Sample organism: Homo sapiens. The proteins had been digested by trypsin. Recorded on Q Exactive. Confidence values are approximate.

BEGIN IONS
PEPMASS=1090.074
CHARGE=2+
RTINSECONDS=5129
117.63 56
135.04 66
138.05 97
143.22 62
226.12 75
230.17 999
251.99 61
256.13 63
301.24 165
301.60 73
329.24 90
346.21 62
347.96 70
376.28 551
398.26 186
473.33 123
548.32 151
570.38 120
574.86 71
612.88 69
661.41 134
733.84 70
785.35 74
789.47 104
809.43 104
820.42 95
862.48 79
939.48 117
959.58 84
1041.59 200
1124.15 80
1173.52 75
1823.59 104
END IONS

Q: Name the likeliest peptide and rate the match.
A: {"(+229.16)-VS(+79.97)EGGPAEIAGLQIGDK(+229.16)": "99%"}

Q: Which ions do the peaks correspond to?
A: 230.17 = tag ion, 376.28 = y1, 398.26 = b2-98, 301.24 = a1, 548.32 = y3, 661.41 = y4, 789.47 = y5, 809.43 = b7-98, 329.24 = b1, 959.58 = y7, 226.12 = GPA internal

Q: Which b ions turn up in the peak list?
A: b1.

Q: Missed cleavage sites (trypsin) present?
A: Count: 0.

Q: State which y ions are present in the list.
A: y1, y3, y4, y5 and y7.